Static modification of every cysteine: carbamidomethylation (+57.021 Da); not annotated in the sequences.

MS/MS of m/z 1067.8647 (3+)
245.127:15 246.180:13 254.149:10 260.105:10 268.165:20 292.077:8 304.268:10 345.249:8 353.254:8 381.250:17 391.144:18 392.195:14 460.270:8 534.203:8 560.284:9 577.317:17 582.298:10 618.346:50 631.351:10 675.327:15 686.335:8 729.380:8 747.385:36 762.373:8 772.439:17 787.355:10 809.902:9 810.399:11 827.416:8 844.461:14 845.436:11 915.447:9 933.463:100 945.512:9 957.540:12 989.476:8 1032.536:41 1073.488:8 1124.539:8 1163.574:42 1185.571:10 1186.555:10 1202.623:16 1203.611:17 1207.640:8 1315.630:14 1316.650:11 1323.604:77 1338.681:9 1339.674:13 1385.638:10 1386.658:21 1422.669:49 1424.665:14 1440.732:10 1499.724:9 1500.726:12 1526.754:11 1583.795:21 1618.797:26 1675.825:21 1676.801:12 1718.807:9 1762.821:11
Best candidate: GKPFFPGLISYMTSGPVVCMVWEGTDVVK [99%]
PTMs: only the fixed ones; Molecular formula: C148H225N33O40S3; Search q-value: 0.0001; Source protein: Nucleoside diphosphate kinase (TGGT1_295350, A0A125YXT7); Species: Toxoplasma gondii; Residues whose order the peaks leave open: G1-F4, P6-L8, S10-Y11, P16-V17, G24-T25, V28-K29
Peak identities: internal PF 245.127, y(2) 246.180, internal GPV 254.149, internal VC 260.105, internal PGL 268.165, internal CM 292.077, y(3) 345.249, internal PGLI 381.250, internal VCM 391.144, internal PFF 392.195, y(4) 460.270, b(5)-NH3 560.284, b(5) 577.317, y(10)++ 582.298, y(6) 618.346, internal PVVCMV 686.335, y(7)-H2O 729.380, y(7) 747.385, y(14)++ 809.902, y(14)++ iso1 810.399, b(8) 844.461, y(8)-H2O 915.447, y(8) 933.463, b(9) 957.540, y(18)-NH3++ 989.476, y(9) 1032.536, y(10) 1163.574, b(11) 1207.640, y(11) 1323.604, b(12) 1338.681, b(12) iso1 1339.674, y(25)++ 1386.658, y(12) 1422.669, y(27)-H2O++ 1499.724, b(14) 1526.754, b(15) 1583.795, y(14) 1618.797, y(15) 1675.825, y(16) 1762.821

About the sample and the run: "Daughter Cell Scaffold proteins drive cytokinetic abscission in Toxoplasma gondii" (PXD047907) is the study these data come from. Organism of origin: Toxoplasma gondii GT1. The sample: material: tachyzoites. Digested with trypsin. Data were collected on Q Exactive.